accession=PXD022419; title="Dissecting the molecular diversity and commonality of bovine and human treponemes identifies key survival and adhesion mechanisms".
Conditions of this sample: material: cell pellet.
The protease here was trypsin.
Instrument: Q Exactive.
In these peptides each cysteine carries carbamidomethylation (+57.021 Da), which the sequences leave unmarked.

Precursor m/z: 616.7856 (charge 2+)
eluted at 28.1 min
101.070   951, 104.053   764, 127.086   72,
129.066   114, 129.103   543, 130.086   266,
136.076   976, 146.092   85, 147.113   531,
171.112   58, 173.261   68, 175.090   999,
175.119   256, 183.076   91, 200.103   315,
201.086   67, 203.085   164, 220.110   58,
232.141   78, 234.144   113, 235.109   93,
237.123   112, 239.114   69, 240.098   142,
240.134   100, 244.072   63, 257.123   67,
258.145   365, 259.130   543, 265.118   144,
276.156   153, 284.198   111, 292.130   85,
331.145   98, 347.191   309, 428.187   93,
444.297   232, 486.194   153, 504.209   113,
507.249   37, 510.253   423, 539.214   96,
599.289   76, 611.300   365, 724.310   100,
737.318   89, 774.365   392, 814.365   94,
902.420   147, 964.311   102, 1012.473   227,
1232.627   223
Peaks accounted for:
mz,ion
147.11,y1
276.16,y2
347.19,y3
510.25,y4
611.30,y5
774.37,y6
902.42,y7
203.09,b2
331.15,b3
129.10,y1-H2O
130.09,y1-NH3
258.15,y2-H2O
259.13,y2-NH3
1012.47,y8-H2O
175.09,a2
183.08,int. AE-H2O
200.10,int. AQ
201.09,int. AE
235.11,int. YA
237.12,int. YT-CO
257.12,int. QQ
265.12,int. YT
292.13,int. QY
101.07,immonium Q
104.05,immonium M
136.08,immonium Y
Likeliest peptide: MAQQYTYAEK, confident, 99%
Mods: none
Molecular formula: C54H81N13O18S
Calculated mass: 1231.5543 Da
Precursor mass error: +1.9 ppm
Backbone bonds with an ion: 8 of 9
Measured neutral mass: 1231.557 Da
Order not shown by the fragments: M1-A2